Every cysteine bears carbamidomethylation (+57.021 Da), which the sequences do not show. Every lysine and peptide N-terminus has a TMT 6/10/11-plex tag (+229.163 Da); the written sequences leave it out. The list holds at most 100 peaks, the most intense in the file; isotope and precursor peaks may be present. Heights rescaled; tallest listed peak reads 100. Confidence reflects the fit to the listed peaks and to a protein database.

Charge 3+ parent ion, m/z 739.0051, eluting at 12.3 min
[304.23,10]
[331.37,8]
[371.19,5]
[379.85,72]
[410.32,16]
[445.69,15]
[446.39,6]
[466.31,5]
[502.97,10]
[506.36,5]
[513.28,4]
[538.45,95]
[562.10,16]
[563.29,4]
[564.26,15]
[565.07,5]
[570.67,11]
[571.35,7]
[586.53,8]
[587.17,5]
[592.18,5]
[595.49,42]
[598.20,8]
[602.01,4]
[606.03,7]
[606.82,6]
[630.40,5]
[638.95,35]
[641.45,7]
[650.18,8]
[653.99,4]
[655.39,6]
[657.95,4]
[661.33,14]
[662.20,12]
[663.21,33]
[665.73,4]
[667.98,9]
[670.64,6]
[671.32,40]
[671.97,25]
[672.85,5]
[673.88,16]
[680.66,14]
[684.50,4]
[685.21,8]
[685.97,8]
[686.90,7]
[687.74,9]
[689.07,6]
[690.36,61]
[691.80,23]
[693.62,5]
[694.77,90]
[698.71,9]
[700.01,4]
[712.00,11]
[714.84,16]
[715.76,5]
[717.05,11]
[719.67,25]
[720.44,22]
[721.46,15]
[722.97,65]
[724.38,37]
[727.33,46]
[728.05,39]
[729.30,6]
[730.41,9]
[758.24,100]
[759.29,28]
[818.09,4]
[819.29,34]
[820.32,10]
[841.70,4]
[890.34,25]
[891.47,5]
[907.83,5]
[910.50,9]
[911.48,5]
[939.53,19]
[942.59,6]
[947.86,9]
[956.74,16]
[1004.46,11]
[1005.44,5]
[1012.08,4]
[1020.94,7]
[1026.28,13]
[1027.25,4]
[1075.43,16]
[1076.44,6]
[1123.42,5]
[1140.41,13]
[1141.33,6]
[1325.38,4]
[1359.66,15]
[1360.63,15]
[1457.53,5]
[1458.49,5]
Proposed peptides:
* M[Oxidation]SQGAVANANST[Phospho]PPPYER: 98%
Mods: oxidation on M1 and phosphorylation on T12
Chemical formula: C87[13C]4H145N25[15N]O34PS
Theoretical neutral mass: 2213.9979 Da
Matched intensity: 44%
Bond coverage: 12 of 17
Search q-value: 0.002
Source protein: RNA-binding protein 14 (RBM14, Q96PK6)
Location: 561-578
Protein's organism: Homo sapiens
Precursor neutral mass: 2213.993 Da
Cleavage: one end was not made by the enzyme
Residues the ladder does not order: M1-Q3, G4-V6, P15-Y16
Fragment ions: 564.26 -> y4, 661.33 -> y5, 331.37 -> y5 2+, 758.24 -> y6, 379.85 -> y6 2+, 1026.28 -> y8, 1140.41 -> y9, 570.67 -> y9 2+, 1325.38 -> y11, 663.21 -> y11 2+, 698.71 -> y12 2+, 592.18 -> b3, 819.29 -> b6, 410.32 -> b6 2+, 890.34 -> b7, 445.69 -> b7 2+, 1004.46 -> b8, 1075.43 -> b9, 538.45 -> b9 2+, 595.49 -> b10 2+, 638.95 -> b11 2+, 1457.53 -> b12, 956.74 -> b16 2+, 1020.94 -> b17 2+, 562.10 -> y9-NH3 2+ or y9-H2O 2+, 565.07 -> y4 isotope, 759.29 -> y6 isotope, 820.32 -> b6 isotope, 891.47 -> b7 isotope, 1005.44 -> b8 isotope, 1027.25 -> y8 isotope, 1076.44 -> b9 isotope, 1141.33 -> y9 isotope, 1458.49 -> b12 isotope

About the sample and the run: The sample was sourced from Homo sapiens. Recorded for this sample: strain: HEK293T; material: cells; extract: phosphopeptide enrichment (Fe-NTA); fraction: 4. For digestion, trypsin was used. Setup: Orbitrap Fusion Lumos, CID. Fragment masses are of low resolution, good to about 0.5 m/z.